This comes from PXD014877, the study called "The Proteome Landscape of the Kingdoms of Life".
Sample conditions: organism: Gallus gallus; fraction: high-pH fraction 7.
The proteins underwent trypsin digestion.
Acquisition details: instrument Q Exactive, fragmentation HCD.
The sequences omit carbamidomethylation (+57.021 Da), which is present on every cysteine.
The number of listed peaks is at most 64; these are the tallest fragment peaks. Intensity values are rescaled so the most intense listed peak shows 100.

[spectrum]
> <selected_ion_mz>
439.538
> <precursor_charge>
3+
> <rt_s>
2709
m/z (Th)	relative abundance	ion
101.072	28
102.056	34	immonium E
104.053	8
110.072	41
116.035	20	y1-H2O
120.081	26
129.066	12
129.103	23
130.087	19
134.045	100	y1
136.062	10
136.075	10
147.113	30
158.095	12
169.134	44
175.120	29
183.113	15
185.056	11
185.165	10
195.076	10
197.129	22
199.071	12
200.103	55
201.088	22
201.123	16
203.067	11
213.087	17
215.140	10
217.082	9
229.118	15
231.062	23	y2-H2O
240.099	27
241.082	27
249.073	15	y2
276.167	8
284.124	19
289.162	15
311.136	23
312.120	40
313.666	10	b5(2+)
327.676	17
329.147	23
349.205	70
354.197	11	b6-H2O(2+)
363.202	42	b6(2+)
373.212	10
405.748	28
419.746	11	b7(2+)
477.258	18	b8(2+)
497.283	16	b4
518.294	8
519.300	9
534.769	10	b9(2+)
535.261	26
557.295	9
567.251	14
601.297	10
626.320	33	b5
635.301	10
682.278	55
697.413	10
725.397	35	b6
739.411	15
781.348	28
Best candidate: RKPDEVLDDDD (confidence 99%)
Explained intensity: 27%
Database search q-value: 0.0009
Source protein: Basigin (BSG, P17790)
Location: 354-364
Observed mass: 1315.592 Da
Specificity: one end was not made by the enzyme
Residues whose order the peaks leave open: R1-D4